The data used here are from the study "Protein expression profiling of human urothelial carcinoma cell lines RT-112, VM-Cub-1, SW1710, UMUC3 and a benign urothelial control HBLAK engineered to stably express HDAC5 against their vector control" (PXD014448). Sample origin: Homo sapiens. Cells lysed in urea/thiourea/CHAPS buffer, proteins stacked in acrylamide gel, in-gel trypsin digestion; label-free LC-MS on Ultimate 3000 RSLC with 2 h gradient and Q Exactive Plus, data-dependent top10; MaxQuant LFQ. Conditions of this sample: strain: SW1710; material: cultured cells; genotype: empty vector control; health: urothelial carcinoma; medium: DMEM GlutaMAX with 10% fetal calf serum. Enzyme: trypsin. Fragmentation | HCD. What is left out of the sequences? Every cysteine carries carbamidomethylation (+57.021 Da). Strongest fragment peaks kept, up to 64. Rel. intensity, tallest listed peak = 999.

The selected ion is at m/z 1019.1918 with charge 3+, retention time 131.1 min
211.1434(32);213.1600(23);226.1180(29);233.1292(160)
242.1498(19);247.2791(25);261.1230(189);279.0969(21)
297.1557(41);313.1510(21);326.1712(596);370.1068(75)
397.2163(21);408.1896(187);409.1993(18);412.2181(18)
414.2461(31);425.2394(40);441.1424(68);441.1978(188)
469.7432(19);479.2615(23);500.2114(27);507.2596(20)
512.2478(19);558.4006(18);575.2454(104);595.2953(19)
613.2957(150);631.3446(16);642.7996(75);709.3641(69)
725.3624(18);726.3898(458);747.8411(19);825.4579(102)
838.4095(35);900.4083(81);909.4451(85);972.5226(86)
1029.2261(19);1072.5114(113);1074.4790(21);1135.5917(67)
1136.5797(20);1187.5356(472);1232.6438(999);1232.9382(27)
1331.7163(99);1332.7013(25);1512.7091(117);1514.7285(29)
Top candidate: IPDWTPQAYDPLDVLVPYFVPNTPAAR
How sure: 0.98
Lower-ranked matches: nothing close
Elemental formula: C145H211N33O40
Monoisotopic mass: 3054.5491 Da
Error: +1.5 ppm
Protein match: N-sulphoglucosamine sulphohydrolase (SGSH, P51688)
Location: 207-233
Matched peaks:
b2 211.1434
internal VL 213.1600
internal PQ 226.1180
internal PY-CO 233.1292
internal PY 261.1230
internal YD 279.0969
internal PQA 297.1557
internal PNT 313.1510
b3 326.1712
y4-NH3 397.2163
internal PYF 408.1896
internal VPNT 412.2181
y4 414.2461
internal PLDV 425.2394
internal DPLD 441.1978
internal PDWT 500.2114
internal VPYF 507.2596
b4 512.2478
internal PQAYD 575.2454
b5 613.2957
y7-NH3 709.3641
y7 726.3898
y8 825.4579
b7 838.4095
b8 909.4451
y9 972.5226
b9 1072.5114
y10 1135.5917
b10 1187.5356
y11 1232.6438
y12 1331.7163
b13 1512.7091